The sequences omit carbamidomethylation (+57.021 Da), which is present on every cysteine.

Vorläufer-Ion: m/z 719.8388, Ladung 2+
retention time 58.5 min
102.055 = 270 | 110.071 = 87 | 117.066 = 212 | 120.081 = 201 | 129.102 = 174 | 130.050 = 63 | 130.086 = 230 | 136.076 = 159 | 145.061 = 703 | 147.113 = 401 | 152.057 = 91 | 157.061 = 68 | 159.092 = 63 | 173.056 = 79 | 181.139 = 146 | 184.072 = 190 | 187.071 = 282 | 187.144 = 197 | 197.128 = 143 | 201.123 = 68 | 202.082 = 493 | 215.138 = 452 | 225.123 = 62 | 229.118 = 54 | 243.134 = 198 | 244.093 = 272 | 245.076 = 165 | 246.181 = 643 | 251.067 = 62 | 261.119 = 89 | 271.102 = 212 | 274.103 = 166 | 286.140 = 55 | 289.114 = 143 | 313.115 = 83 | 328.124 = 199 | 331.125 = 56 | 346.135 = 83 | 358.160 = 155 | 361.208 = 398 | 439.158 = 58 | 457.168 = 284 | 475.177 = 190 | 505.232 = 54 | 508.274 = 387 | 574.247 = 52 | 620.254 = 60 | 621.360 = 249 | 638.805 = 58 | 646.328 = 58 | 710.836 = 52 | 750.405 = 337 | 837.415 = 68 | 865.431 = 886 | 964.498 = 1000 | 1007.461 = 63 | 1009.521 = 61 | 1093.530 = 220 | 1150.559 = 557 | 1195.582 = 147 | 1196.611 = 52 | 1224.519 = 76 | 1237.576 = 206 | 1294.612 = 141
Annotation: 147.113 y1, 246.181 y2, 361.208 y3, 508.274 y4, 621.360 y5, 750.405 y6, 865.431 y7, 964.498 y8, 1093.530 y9, 1150.559 y10, 1294.612 y12, 145.061 b2, 202.082 b3, 289.114 b4, 346.135 b5, 475.177 b6, 574.247 b7, 129.102 y1-H2O, 130.086 y1-NH3, 638.805 y12-H2O++, 184.072 b3-H2O, 271.102 b4-H2O, 328.124 b5-H2O, 457.168 b6-H2O, 117.066 a2, 261.119 a4, 710.836 p-H2O++, 187.071 GE internal, 201.123 EV-CO internal, 215.138 EL-CO internal, 225.123 EL-H2O internal, 229.118 EV internal, 243.134 EL internal, 245.076 DE internal, 274.103 SGE internal, 286.140 GEV internal, 331.125 GSGE internal, 358.160 DEL internal, 505.232 DELF internal, 102.055 immonium E, 120.081 immonium F
Proposed sequence: SGGSGEVDELFDVK, probability 99%
Formula: C61H95N15O25
Theoretical neutral mass: 1437.6624 Da
Mass error: +0.5 ppm
Backbone bonds with an ion: 12 of 13
Source protein: Coatomer subunit epsilon (COPE, O14579)
Neutral mass: 1437.663 Da
Order taken from the database: S1-G2

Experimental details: This one is from Homo sapiens. Dynamic SILAC proteomics measured protein degradation rates in quiescent human primary fibroblasts that were wild type, ATG5 knockout or ATG7 knockout. Cells were labeled with heavy arginine and lysine for 0 to 6 days to compare basal autophagic flux between genotypes. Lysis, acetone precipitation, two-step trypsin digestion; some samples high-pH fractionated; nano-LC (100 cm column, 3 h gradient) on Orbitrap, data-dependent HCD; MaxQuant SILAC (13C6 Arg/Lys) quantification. Sample conditions: strain: HCA2-hTert; material: primary fibroblasts; genotype: wild type; treatment: heavy SILAC labeling (13C6 Arg, 13C6 Lys); time: 4 days of labeling; medium: SILAC MEM with 15% dialyzed FBS; setting: confluent quiescent culture; fraction: 2. Fragmentation was carried out by HCD.